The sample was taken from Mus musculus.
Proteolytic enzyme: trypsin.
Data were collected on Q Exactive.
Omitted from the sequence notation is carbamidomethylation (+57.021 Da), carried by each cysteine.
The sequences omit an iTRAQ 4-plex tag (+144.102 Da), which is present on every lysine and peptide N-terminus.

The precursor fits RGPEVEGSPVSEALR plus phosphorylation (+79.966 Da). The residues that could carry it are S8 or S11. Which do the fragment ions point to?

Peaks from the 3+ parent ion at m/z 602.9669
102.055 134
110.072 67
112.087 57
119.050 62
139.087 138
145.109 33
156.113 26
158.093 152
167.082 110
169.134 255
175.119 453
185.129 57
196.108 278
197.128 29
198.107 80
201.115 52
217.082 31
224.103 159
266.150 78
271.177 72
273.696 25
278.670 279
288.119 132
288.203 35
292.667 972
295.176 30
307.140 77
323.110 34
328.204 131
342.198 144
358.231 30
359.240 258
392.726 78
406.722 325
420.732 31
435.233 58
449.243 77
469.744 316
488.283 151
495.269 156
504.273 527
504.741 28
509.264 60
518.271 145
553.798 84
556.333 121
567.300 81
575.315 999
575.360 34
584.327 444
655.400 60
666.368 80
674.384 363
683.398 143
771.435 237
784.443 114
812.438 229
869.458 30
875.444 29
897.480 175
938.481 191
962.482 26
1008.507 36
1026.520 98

It is S8, and not S11, that fits y5 at 575.315, y6 at 674.384 and y7 at 771.435. Assigned site S8: RGPEVEGS(ph)PVSEALR.

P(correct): 99%
Matched peaks: imm. E (102.055), imm. R-NH3 (112.087), intact tag (145.109), y1-NH3 (158.093), internal-PV-CO (169.134), y1 (175.119), internal-AL (185.129), internal-PV (197.128), internal-SE (217.082), y2-NH3 (271.177), internal-SEA (288.119), y2 (288.203), b4^2 (292.667), b5^2 (342.198), b2 (358.231), y3 (359.240), b6^2 (406.722), y8-H3PO4^2 (420.732), b7^2 (435.233), y9-H3PO4^2 (449.243), b8-H3PO4^2 (469.744), y4 (488.283), b9-H3PO4^2 (518.271), a4 (556.333), b4-NH3 (567.300), y5 (575.315), b4 (584.327), a5 (655.400), b5-NH3 (666.368), y6 (674.384), b5 (683.398), y7 (771.435), a6 (784.443), b6 (812.438), b7 (869.458), y9-H3PO4 (897.480), b8-H3PO4 (938.481), y10-H3PO4 (1026.520)